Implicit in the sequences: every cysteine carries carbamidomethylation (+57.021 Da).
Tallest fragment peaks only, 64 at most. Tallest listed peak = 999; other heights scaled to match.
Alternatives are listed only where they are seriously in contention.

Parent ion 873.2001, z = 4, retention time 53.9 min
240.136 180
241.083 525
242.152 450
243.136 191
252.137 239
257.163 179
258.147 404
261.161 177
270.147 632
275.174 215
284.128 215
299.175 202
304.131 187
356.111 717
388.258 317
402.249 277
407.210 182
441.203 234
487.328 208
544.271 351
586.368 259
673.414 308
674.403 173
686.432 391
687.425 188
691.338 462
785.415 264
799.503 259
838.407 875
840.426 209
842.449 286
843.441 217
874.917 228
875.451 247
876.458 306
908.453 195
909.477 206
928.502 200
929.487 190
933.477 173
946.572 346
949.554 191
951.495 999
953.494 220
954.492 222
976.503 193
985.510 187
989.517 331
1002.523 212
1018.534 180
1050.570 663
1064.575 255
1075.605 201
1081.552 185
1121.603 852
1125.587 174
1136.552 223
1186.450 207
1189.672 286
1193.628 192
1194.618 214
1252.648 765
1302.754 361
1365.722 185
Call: EEDLNSFSIEDLKDLSSHQLNEFLAQVLQK [strong]
Modified residues: none
Molecular formula: C153H241N39O54
Calculated monoisotopic mass: 3488.7311 Da
Mass error: +11.5 ppm
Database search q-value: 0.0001
From protein: Leukotriene A-4 hydrolase (Lta4h, P30349)
Residues: 481-510
Organism: Rattus norvegicus
Observed mass: 3488.771 Da
Annotation:
* 241.083 = b2-H2O
* 257.163 = y2-H2O
* 258.147 = y2-NH3
* 275.174 = y2
* 299.175 = internal AQV
* 356.111 = b3-H2O
* 388.258 = y3
* 487.328 = y4
* 686.432 = y6
* 799.503 = y7
* 874.917 = b15²⁺
* 946.572 = y8
* 976.503 = y17-H2O²⁺
* 985.510 = y17²⁺
* 1075.605 = y9
* 1189.672 = y10
* 1302.754 = y11

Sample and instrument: Species in the dataset: Rattus norvegicus and Cavia porcellus. Sample details: run type: fraction series; material: cochlea (whole tissue); health: healthy; extract: SDS-PAGE in-gel trypsin digest; fraction: gel slice 4. Protease for the digest: trypsin. Fragment spectra were generated by HCD and measured on Q Exactive.